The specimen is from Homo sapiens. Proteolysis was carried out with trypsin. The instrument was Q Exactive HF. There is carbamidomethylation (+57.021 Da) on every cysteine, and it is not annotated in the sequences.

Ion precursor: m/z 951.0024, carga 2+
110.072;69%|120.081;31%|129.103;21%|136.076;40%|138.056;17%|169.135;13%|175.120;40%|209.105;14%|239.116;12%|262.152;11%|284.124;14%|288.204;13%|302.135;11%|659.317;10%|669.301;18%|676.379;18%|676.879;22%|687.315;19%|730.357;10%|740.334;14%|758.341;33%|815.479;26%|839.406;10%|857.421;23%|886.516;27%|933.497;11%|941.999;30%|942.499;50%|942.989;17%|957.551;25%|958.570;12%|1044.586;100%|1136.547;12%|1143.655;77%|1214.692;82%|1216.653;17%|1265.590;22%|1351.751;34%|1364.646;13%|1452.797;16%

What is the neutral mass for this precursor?
1899.990 Da, calculated as (m/z − 1.00728) × 2.

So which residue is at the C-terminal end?
R = arginine.

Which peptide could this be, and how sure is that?
ETAFTHAVSAAGVVNAISR (secure, 99%)

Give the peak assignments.
110.072 = Imm-H, 120.081 = Imm-F, 175.120 = y1, 209.105 = int. HA, 239.116 = int. TH, 262.152 = y2, 284.124 = b3-H2O, 302.135 = b3, 659.317 = a6, 669.301 = b6-H2O, 676.379 = y14++, 676.879 = y14++ isotope, 687.315 = b6, 740.334 = b7-H2O, 815.479 = y8, 839.406 = b8-H2O, 857.421 = b8, 886.516 = y9, 941.999 = precursor-H2O++, 942.499 = precursor-H2O++ isotope, 957.551 = y10, 1044.586 = y11, 1143.655 = y12, 1214.692 = y13, 1351.751 = y14, 1452.797 = y15